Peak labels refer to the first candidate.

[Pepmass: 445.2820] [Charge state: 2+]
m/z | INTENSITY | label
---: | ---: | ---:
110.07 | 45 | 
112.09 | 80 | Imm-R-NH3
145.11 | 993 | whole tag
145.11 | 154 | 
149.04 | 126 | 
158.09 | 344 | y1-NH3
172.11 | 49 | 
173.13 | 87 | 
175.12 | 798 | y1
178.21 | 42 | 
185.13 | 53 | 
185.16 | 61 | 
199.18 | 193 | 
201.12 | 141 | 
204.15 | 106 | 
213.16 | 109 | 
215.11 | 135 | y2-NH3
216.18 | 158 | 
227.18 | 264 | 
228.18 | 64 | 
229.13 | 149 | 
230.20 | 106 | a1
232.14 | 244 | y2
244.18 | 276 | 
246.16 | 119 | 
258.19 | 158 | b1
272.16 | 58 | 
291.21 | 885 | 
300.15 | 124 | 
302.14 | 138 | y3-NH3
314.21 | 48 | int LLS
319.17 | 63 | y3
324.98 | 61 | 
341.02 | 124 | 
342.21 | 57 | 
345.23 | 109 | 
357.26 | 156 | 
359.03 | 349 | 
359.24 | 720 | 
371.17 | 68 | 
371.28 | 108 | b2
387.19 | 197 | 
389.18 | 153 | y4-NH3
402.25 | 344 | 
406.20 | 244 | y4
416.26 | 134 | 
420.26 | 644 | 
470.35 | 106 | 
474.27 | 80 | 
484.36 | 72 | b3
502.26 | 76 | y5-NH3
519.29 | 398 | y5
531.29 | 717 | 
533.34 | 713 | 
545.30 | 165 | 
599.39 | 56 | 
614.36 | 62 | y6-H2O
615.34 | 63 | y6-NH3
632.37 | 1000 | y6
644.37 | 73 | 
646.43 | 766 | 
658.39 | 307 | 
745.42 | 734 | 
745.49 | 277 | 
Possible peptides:
- (+144.10)-ILLSSGR (very strong)
Modifications: an iTRAQ 4-plex tag on the N-terminus | Precursor mass error: -2.3 ppm | Matched intensity: 34% | Backbone bonds with an ion: 6 of 6 | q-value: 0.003 | Protein's organism: Mus musculus | Observed mass: 888.549 Da | Order taken from the database: none

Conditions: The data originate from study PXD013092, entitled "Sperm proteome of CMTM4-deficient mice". The sample derives from Mus musculus. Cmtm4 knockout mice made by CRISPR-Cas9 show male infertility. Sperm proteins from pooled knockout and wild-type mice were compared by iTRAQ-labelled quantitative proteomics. Enzyme used for proteolysis: trypsin. The mass spectrometer was Q Exactive.